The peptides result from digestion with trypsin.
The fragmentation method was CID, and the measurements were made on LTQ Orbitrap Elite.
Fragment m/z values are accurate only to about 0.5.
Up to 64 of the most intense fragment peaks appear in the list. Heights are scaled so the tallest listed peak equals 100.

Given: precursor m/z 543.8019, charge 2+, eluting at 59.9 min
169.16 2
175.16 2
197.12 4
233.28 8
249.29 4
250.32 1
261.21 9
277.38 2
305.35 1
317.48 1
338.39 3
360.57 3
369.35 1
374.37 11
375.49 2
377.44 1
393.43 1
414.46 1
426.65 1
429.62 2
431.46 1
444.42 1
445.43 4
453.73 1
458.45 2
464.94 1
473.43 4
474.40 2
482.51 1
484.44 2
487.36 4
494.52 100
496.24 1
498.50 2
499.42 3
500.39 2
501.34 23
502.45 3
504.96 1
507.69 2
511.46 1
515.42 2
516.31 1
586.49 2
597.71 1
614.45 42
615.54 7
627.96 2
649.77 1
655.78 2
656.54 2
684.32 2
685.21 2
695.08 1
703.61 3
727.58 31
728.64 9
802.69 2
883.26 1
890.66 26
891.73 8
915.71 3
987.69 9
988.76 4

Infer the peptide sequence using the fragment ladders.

For precursor m/z 543.8019 and charge 2+: neutral mass 1085.589 Da.

y ions in order from the C-terminus, measured from water plus a proton (19.018):
y2 338.39: +319.37 = a gap that could be R + Y
y3 501.34: +162.95 = Y
y4 614.45: +113.11 = L/I
y5 727.58: +113.13 = L/I
y6 890.66: +163.08 = Y
y7 987.69: +97.03 = P
Mass difference, last y ion to MH+: 98.91 = V

Reading from the N-terminal end, the b series starts at a proton (1.007):
b? 473.43: +472.42 = a gap of unknown composition
b? 586.49: +113.06 = L/I
Final b -> MH+ less water: 482.10 = a gap of unknown composition

So far the sequence reads VPYLLY[319.37 Da], with masses in place of the unread parts. L is written for L/I.

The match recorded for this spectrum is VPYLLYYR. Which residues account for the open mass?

319.37: YR, 319.164 by calculation
Total: 1085.591 Da calculated, 1085.589 Da from the precursor.

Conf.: near certain, 99%
Ions assigned:
338.39  y2
445.43  a4
473.43  b4
484.44  y3-NH3
494.52  y7²⁺
501.34  y3
502.45  y3 iso1
586.49  b5
614.45  y4
615.54  y4 iso1
727.58  y5
728.64  y5 iso1
890.66  y6
891.73  y6 iso1
987.69  y7
988.76  y7 iso1